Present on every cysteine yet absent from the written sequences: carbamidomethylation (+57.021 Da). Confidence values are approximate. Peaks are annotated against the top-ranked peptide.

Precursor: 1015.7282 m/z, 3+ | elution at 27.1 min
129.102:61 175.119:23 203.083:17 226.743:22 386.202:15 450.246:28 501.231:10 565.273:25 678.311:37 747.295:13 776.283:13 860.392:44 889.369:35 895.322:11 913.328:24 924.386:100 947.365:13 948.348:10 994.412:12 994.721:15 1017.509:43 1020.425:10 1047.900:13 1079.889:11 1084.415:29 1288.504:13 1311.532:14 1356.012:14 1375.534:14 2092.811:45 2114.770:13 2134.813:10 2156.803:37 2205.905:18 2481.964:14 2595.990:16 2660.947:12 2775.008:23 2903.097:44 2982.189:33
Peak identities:
- 924.386: y7
- 2092.811: y18-CH4SO
- 2903.097: y24
- 860.392: y7-CH4SO
- 2156.803: y18
- 889.369: b8
- 1084.415: y8
- 450.246: y3
- 565.273: y4
- 2775.008: y23
- 175.119: y1
- 386.202: b4
- 1375.534: y11
- 1311.532: y11-CH4SO
- 1288.504: y10
- 776.283: b7
- 501.231: b5
- 1020.425: y8-CH4SO
First choice: AAKDDCDLPESCTGQSGFCPM[Oxidation]DDFQR and a sodium ion in place of a proton (+21.982 Da), position not fixed by the fragments
How sure: 0.90
From protein: Snake venom metalloproteinase (A0A1L8D646) | Neutral mass: 3044.163 Da

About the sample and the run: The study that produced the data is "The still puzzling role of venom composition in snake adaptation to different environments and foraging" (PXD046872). Experimental condition: material: venom (pooled per species); extract: in-solution tryptic digest (FASP); setting: wild-caught, Amazon rainforest. Digested with trypsin. Acquisition instrument: Orbitrap Exploris 480.